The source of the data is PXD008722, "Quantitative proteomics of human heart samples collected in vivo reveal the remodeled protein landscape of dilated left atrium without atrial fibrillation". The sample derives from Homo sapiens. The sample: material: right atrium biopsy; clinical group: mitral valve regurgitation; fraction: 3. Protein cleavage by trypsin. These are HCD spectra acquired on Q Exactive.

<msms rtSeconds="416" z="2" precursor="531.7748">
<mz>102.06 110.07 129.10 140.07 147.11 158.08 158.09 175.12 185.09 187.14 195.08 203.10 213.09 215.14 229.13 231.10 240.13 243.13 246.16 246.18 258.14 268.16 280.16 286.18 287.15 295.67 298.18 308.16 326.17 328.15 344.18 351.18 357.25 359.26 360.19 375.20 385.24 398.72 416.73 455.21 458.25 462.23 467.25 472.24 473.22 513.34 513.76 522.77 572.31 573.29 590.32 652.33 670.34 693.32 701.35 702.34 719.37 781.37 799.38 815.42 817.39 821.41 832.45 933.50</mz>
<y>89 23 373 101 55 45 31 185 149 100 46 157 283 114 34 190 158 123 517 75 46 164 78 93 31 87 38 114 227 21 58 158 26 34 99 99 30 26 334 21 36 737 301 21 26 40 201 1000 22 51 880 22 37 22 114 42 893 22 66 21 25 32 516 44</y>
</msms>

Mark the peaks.
175.12,y1
246.16,y2
375.20,y3
462.23,y4
590.32,y5
295.67,y5++
719.37,y6
360.19,y6++
832.45,y7
416.73,y7++
933.50,y8
467.25,y8++
231.10,b2
344.18,b3
473.22,b4
817.39,b7
158.09,y1-NH3
229.13,y2-NH3
572.31,y5-H2O
573.29,y5-NH3
287.15,y5-NH3++
701.35,y6-H2O
702.34,y6-NH3
351.18,y6-H2O++
815.42,y7-NH3
458.25,y8-H2O++
213.09,b2-H2O
326.17,b3-H2O
455.21,b4-H2O
670.34,b6-H2O
799.38,b7-H2O
102.06,a1
203.10,a2
522.77,precursor-H2O++
187.14,internal-TL-CO
215.14,internal-TL
240.13,internal-EK-H2O
243.13,internal-LE
258.14,internal-EK

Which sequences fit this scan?
ETLEKSEAR
Est. probability: 99%
Runners-up: none